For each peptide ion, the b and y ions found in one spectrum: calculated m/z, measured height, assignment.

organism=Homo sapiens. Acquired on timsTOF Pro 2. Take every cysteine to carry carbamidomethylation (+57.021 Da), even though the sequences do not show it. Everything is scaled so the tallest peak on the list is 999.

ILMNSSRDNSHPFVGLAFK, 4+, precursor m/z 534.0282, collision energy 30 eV
365.218 ... 487 "y(3)"
439.760 ... 724 "y(8)^2+"
535.324 ... 524 "y(5)"
634.392 ... 450 "y(6)"
781.461 ... 693 "y(7)"
828.402 ... 999 "b(15)^2+"
878.513 ... 387 "y(8)"
953.965 ... 437 "y(17)^2+"
1118.526 ... 312 "b(10)"

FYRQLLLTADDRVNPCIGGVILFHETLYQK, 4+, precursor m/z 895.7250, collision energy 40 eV
438.235 ... 573 "y(3)"
467.240 ... 631 "b(3)"
595.299 ... 720 "b(4)"
611.335 ... 901 "b(10)^2+"
708.383 ... 761 "b(5)"
781.409 ... 663 "y(6)"
796.433 ... 704 "b(13)^2+"
853.455 ... 786 "b(14)^2+"
901.981 ... 999 "b(15)^2+"
918.468 ... 720 "y(7)"
1038.538 ... 655 "b(17)^2+"
1065.536 ... 369 "y(8)"
1095.560 ... 925 "b(19)^2+"
1145.094 ... 975 "b(20)^2+"
1178.620 ... 663 "y(9)"
1201.636 ... 941 "b(21)^2+"
1291.704 ... 688 "y(10)"
1331.712 ... 811 "b(23)^2+"

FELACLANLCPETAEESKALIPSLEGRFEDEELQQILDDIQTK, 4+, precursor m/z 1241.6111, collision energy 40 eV
376.219 ... 819 "y(3)"
719.357 ... 631 "y(6)"
734.354 ... 590 "b(6)"
832.441 ... 197 "y(7)"
919.434 ... 999 "b(8)"
1032.474 ... 720 "b(18)^2+"
1032.518 ... 639 "b(9)"
1181.077 ... 982 "b(21)^2+"
1192.549 ... 508 "b(10)"

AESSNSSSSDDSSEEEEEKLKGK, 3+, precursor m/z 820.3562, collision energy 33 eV
351.729 ... 701 "y(6)^2+"
489.194 ... 999 "b(5)"
696.846 ... 358 "y(12)^2+"
750.290 ... 238 "b(8)"
855.389 ... 45 "y(15)^2+"
942.421 ... 287 "y(17)^2+"
985.937 ... 287 "y(18)^2+"
1042.959 ... 200 "y(19)^2+"
1064.420 ... 34 "b(20)^2+"
1086.475 ... 350 "y(20)^2+"
1129.991 ... 392 "y(21)^2+"
1241.440 ... 34 "b(13)"

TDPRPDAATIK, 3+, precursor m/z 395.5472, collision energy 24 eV
217.082 ... 150 "b(2)"
260.197 ... 36 "y(2)"
358.203 ... 200 "y(7)^2+"
361.245 ... 172 "y(3)"
432.282 ... 172 "y(4)"
436.253 ... 159 "y(8)^2+"
484.780 ... 999 "y(9)^2+"
503.319 ... 202 "y(5)"
715.398 ... 96 "y(7)"
824.390 ... 74 "b(8)"

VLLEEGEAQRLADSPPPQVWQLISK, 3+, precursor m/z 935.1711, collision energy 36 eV
326.244 ... 240 "b(3)"
455.286 ... 262 "b(4)"
460.313 ... 254 "y(4)"
563.299 ... 535 "b(10)^2+"
584.329 ... 199 "b(5)"
588.372 ... 270 "y(5)"
598.345 ... 268 "y(10)^2+"
619.841 ... 358 "b(11)^2+"
646.872 ... 999 "y(11)^2+"
655.359 ... 434 "b(12)^2+"
690.388 ... 453 "y(12)^2+"
712.873 ... 371 "b(13)^2+"
747.901 ... 279 "y(13)^2+"
756.389 ... 980 "b(14)^2+"
770.393 ... 183 "b(7)"
774.451 ... 197 "y(6)"
804.915 ... 410 "b(15)^2+"
841.430 ... 169 "b(8)"
853.441 ... 248 "b(16)^2+"
873.519 ... 123 "y(7)"
918.012 ... 423 "y(16)^2+"
969.489 ... 248 "b(9)"
982.042 ... 251 "y(17)^2+"
1001.578 ... 243 "y(8)"
1015.531 ... 235 "b(19)^2+"
1017.560 ... 183 "y(18)^2+"
1098.631 ... 25 "y(9)"
1108.571 ... 213 "b(20)^2+"
1110.592 ... 262 "y(20)^2+"
1125.590 ... 139 "b(10)"
1175.114 ... 237 "y(21)^2+"
1195.683 ... 489 "y(10)"
1229.142 ... 358 "b(22)^2+"
1239.635 ... 194 "y(22)^2+"
1285.684 ... 164 "b(23)^2+"
1292.736 ... 273 "y(11)"
1296.177 ... 344 "y(23)^2+"
1329.200 ... 287 "b(24)^2+"
1379.768 ... 145 "y(12)"
1424.738 ... 188 "b(13)"
1494.795 ... 131 "y(13)"
1511.770 ... 153 "b(14)"

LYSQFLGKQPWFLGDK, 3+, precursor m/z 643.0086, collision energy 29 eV
262.140 ... 142 "y(2)"
277.155 ... 264 "b(2)"
319.161 ... 130 "y(3)"
364.187 ... 156 "b(3)"
431.727 ... 252 "y(7)^2+"
432.245 ... 375 "y(4)"
492.245 ... 329 "b(4)"
495.756 ... 290 "y(8)^2+"
533.290 ... 276 "b(9)^2+"
579.314 ... 137 "y(5)"
581.816 ... 312 "b(10)^2+"
588.314 ... 320 "y(10)^2+"
639.314 ... 317 "b(5)"
644.856 ... 358 "y(11)^2+"
674.856 ... 207 "b(11)^2+"
718.390 ... 495 "y(12)^2+"
752.398 ... 281 "b(6)"
765.393 ... 101 "y(6)"
782.420 ... 283 "y(13)^2+"
809.419 ... 288 "b(7)"
825.936 ... 999 "y(14)^2+"
862.446 ... 389 "y(7)"
907.467 ... 247 "y(15)^2+"
937.514 ... 190 "b(8)"
990.504 ... 108 "y(8)"
1065.573 ... 118 "b(9)"
1175.621 ... 60 "y(10)"

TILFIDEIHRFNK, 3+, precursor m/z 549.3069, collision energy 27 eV
328.223 ... 80 "b(3)"
408.224 ... 130 "y(3)"
529.773 ... 221 "y(8)^2+"
564.325 ... 168 "y(4)"
586.315 ... 323 "y(9)^2+"
659.849 ... 221 "y(10)^2+"
701.384 ... 66 "y(5)"
716.391 ... 999 "y(11)^2+"
772.933 ... 251 "y(12)^2+"
814.468 ... 174 "y(6)"
1058.538 ... 177 "y(8)"
1171.622 ... 132 "y(9)"
1318.690 ... 84 "y(10)"